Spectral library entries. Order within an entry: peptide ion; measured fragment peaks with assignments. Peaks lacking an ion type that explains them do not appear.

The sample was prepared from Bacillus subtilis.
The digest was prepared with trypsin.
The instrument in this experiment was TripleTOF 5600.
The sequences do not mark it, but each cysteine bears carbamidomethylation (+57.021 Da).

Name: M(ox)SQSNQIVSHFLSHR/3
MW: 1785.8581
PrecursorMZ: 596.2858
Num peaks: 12
175.1160 439 y1
330.1414 581 internal QSN
382.1779 544 y3-NH3
399.2054 437 y3
512.2958 354 y4
659.3641 937 y5
865.4421 334 y7-H2O
883.4619 996 y7
982.5208 999 y8
1206.6550 166 y10-NH3
1337.7166 168 y11
1424.7380 251 y12
Posterior probability: 99%